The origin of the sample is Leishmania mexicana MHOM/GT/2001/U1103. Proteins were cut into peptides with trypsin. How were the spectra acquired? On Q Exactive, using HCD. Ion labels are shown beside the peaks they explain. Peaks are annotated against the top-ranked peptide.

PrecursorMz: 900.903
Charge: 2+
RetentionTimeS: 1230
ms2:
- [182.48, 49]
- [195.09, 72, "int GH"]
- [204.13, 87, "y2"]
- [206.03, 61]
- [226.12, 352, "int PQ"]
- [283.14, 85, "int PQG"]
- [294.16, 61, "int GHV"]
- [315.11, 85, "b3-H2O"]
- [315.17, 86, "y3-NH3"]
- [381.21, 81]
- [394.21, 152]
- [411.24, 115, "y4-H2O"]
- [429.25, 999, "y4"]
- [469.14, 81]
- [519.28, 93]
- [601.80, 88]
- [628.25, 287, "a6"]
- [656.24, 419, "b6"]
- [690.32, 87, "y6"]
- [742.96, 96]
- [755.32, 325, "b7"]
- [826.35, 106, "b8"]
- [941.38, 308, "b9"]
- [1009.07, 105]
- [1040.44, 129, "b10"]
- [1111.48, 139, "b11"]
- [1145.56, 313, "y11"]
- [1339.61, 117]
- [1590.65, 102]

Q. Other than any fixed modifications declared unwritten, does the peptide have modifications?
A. Yes. What should be reported: carbamidomethylation on C3 and carbamidomethylation on C12.

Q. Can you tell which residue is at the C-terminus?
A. K, that is, lysine.

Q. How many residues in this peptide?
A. It has 17 residues.

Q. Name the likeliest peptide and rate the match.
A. ATC(cam)EGHVADVAC(cam)TPQGK
Match probability: 99%

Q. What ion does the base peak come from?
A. m/z 429.25: y4, the last 4 residues (PQGK), charge 1+.

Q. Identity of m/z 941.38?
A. The m/z 941.38 peak is b9, meaning the first 9 residues (ATCEGHVAD), charge 1+.

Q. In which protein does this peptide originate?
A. PUM-HD domain-containing protein (LmxM_20_1365_1, E8NHJ3), residues 12 to 28 (shared; other genes: 2).